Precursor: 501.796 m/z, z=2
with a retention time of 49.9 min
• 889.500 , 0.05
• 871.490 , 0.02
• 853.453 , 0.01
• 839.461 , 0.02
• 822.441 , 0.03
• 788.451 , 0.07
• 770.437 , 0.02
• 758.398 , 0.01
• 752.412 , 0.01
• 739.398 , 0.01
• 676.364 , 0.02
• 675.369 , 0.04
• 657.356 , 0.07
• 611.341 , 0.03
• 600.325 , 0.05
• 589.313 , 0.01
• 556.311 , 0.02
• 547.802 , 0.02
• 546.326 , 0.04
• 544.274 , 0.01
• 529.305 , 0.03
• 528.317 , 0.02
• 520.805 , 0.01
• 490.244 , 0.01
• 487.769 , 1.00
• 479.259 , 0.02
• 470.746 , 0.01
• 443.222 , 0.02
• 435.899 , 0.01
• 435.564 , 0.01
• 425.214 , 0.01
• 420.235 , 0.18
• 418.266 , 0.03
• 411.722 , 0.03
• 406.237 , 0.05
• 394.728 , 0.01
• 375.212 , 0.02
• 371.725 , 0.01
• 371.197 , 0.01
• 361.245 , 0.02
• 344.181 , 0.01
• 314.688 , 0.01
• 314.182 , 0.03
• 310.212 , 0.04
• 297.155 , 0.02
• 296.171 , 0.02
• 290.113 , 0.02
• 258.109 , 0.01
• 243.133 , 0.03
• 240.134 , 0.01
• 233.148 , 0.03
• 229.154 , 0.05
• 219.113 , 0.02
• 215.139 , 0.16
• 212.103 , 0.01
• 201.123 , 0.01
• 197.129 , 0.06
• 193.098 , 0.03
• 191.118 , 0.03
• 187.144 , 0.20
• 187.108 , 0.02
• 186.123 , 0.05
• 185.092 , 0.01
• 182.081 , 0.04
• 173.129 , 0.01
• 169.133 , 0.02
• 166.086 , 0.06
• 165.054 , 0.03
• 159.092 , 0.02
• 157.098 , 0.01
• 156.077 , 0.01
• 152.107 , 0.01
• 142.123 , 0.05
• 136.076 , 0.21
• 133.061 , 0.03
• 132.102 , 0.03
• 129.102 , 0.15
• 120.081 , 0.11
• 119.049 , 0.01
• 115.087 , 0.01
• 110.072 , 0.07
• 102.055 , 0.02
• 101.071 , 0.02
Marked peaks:
- 132.102: y1 +L
- 233.148: y2 +T
- 361.245: y3 +K
- 418.266: y4 +G
- 546.326: y5 +Q
- 675.369: y6 +E
- 788.451: y7 +L
- 394.728: y7++
- 889.500: y8 +T
- 215.139: b2 +IT
- 770.437: b7
- 871.490: b8 +T
- 201.123: y4-NH3++
- 528.317: y5-H2O
- 529.305: y5-NH3
- 657.356: y6-H2O
- 197.129: b2-H2O
- 310.212: b3-H2O
- 187.144: a2
- 314.182: int(QGK)
- 344.181: int(TLE)
- 443.222: int(EQGK)
- 101.071: imm Q
- 102.055: imm E
Best match: ITLEQGKTL, probability 0.99
PTMs: none
Chemical formula: C44H79N11O15
Calculated mass: 1001.5757 Da
Backbone bonds with an ion: 8 of 8
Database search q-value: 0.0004
Precursor neutral mass: 1001.577 Da
Order not shown by the fragments: none

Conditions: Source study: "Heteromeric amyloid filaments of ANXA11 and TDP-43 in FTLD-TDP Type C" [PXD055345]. The sample analysed here came from Homo sapiens. Sample details: material: prefrontal cortex, sarkosyl-insoluble filament extract; clinical group: FTLD-TDP type C; extract: sarkosyl-insoluble, chymotrypsin digest; fraction: 3. The peptides result from digestion with chymotrypsin. How were the spectra acquired? On Q Exactive Plus, using HCD.